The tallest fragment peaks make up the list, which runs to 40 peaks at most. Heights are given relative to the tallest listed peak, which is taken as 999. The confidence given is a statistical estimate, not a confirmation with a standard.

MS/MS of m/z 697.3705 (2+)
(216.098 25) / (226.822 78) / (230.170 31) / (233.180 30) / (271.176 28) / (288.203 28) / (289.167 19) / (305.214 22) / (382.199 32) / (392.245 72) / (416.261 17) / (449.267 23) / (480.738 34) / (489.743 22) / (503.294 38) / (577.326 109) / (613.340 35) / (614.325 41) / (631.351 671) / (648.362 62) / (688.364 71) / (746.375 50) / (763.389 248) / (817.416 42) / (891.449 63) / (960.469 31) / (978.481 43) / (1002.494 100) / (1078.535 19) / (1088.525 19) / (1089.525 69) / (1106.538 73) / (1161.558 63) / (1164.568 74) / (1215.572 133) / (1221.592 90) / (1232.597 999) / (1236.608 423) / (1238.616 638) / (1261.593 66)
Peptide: (+304.21)-SGQADQSQIR - 0.99
Molecular formula: C50[13C]7H97N17[15N]2O21 | Calculated mass: 1392.7282 Da | Precursor error: -1.3 ppm | Explained intensity: 40% | Bonds covered: 8 of 9 | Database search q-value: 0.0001 | Measured neutral mass: 1392.726 Da
Annotated peaks:
| m/z | ion |
|---|---|
| 216.10 | internal QS |
| 271.18 | y2-NH3 |
| 288.20 | y2 |
| 305.21 | whole tag |
| 392.25 | b1 |
| 416.26 | y3 |
| 449.27 | b2 |
| 503.29 | y4 |
| 577.33 | b3 |
| 613.34 | y5-H2O |
| 614.33 | y5-NH3 |
| 631.35 | y5 |
| 648.36 | b4 |
| 688.36 | precursor-H2O++ |
| 746.38 | y6 |
| 763.39 | b5 |
| 817.42 | y7 |
| 891.45 | b6 |
| 960.47 | b7-H2O |
| 978.48 | b7 |
| 1002.49 | y9 |
| 1088.53 | b8-H2O |
| 1106.54 | b8 |

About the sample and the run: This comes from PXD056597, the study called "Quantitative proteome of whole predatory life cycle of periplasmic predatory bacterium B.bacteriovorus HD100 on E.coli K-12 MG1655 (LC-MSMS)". The biological source of the sample is Bdellovibrio bacteriovorus HD100. Conditions of this sample: strain: HD100 and K-12 MG1655; material: cell pellet; genotype: wild type; medium: Ca/HEPES buffer. Proteolysis was carried out with trypsin. Acquisition instrument: Orbitrap Fusion Lumos.